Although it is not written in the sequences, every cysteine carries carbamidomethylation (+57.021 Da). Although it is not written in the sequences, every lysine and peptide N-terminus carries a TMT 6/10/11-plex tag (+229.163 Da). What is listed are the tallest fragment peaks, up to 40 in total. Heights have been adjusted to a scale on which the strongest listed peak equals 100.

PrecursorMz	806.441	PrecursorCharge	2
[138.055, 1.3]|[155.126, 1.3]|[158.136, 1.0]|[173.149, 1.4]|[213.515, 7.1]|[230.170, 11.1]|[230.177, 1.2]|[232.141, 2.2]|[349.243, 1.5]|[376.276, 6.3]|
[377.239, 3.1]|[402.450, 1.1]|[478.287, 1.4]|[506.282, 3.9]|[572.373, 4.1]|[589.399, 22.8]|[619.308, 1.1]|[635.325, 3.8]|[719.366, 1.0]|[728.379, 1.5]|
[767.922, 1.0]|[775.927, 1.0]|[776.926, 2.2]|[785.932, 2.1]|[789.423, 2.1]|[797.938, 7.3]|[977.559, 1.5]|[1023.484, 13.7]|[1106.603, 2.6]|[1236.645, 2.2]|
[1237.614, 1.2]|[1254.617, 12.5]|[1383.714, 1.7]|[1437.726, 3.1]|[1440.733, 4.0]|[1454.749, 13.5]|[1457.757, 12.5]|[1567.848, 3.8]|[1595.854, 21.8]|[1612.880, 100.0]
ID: FEETTADGRK [very strong]
Molecular formula: C64[13C]8H116N16[15N]2O23
Bonds covered: 5 of 9
From protein: Fatty acid-binding protein 5 (FABP5, Q01469)
Species: Homo sapiens
Precursor neutral mass: 1610.867 Da
Residues whose order the peaks leave open: T4-D7, G8-R9
Identified fragments: {"376.276": "y1", "589.399": "y3", "977.559": "y7", "1106.603": "y8", "377.239": "b1", "506.282": "b2", "635.325": "b3", "1023.484": "b7", "572.373": "y3-NH3", "349.243": "a1", "478.287": "a2", "230.170": "cleaved tag"}

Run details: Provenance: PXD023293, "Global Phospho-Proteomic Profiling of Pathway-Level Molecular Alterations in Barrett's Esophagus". Sample: Homo sapiens. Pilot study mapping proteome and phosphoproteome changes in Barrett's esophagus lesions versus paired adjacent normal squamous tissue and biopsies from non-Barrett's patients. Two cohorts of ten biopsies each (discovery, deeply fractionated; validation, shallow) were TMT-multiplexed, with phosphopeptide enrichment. Enzymatic digestion was performed using trypsin. The data come from Q Exactive HF-X. Charge deconvolution was applied to those fragments whose charge was readable.